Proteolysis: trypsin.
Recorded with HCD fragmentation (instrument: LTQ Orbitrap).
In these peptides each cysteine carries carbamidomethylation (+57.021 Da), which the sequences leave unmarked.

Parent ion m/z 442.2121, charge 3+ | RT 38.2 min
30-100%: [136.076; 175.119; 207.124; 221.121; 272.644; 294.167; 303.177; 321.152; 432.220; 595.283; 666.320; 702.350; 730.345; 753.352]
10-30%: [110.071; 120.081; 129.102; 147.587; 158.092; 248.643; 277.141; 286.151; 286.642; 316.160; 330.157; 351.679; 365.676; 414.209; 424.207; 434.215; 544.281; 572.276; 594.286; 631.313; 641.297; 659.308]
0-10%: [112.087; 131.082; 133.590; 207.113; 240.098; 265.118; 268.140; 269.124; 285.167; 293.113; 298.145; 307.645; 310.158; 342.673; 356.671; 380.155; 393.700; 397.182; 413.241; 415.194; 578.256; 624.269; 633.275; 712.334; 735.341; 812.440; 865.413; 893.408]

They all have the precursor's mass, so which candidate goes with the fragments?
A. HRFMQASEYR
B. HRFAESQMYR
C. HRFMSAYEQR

HRFMSAYEQR, labeled C. How many b and y ions match? 8 for A, 5 for B and 18 for C.

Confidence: 99%
Ion assignments: 175.119 [y1] | 303.177 [y2] | 432.220 [y3] | 595.283 [y4] | 298.145 [y4++] | 666.320 [y5] | 753.352 [y6] | 594.286 [y9++] | 294.167 [b2] | 147.587 [b2++] | 221.121 [b3++] | 572.276 [b4] | 286.642 [b4++] | 659.308 [b5] | 330.157 [b5++] | 730.345 [b6] | 365.676 [b6++] | 893.408 [b7] | 158.092 [y1-NH3] | 285.167 [y2-H2O] | 286.151 [y2-NH3] | 414.209 [y3-H2O] | 415.194 [y3-NH3] | 578.256 [y4-NH3] | 735.341 [y6-H2O] | 277.141 [b2-NH3] | 424.207 [b3-NH3] | 641.297 [b5-H2O] | 321.152 [b5-H2O++] | 712.334 [b6-H2O] | 356.671 [b6-H2O++] | 413.241 [a3] | 544.281 [a4] | 631.313 [a5] | 702.350 [a6] | 865.413 [a7] | 265.118 [internal-YE-CO] | 293.113 [internal-YE] | 110.071 [Imm-H] | 112.087 [Imm-R-NH3] | 120.081 [Imm-F] | 136.076 [Imm-Y]